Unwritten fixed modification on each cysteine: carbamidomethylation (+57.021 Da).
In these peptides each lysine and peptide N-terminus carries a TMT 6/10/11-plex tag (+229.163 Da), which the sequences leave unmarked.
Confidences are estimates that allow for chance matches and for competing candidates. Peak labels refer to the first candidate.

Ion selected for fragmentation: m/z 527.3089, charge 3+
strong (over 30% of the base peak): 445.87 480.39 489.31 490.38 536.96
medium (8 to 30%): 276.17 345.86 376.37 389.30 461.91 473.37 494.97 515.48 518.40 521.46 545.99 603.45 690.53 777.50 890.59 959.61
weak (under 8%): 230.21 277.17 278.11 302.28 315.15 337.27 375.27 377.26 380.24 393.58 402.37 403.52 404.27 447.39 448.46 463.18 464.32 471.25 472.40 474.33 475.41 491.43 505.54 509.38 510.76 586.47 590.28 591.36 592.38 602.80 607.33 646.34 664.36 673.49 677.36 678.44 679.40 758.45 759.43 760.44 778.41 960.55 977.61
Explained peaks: y1 +K at 376.37 | y3 +LN at 603.45 | y4 +S at 690.53 | y4 2+ at 345.86 | y5 2+ +I at 402.37 | b4 at 664.36 | b5 +I at 777.50 | b5 2+ at 389.30 | b6 +I at 890.59 | b6 2+ at 445.87 | b7 +S at 977.61 | b7 2+ at 489.31 | y2-NH3 at 473.37 | y3-NH3 at 586.47 | y4-NH3 at 673.49 | b5-H2O at 759.43 | b7-H2O at 959.61 | b7-H2O 2+ at 480.39 | y2 or b2 at 490.38 | b8-H2O 2+ or y8-H2O 2+ at 536.96 | b8 2+ or y8 2+ at 545.99 | precursor-H2O 3+ at 521.46 | y1 M+1 at 377.26 | y2-NH3 M+1 at 474.33 | b5 M+1 at 778.41 | b7-H2O M+1 at 960.55
Peptide candidates:
  EMSSIISLNK, 99%
Elemental formula: C63[13C]8H124N14[15N]2O21S
Precursor error: -0.5 ppm
Matched intensity: 70%
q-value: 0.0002
Source protein: Centromere protein F (CENPF, P49454)
Position in protein: 957-966
Observed mass: 1578.905 Da

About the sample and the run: The sample was sourced from Homo sapiens. The protein sample was treated with trypsin for digestion. Instrument and fragmentation method: Orbitrap Fusion Lumos, CID. Low-resolution MS/MS; allow 0.5 m/z on fragment masses.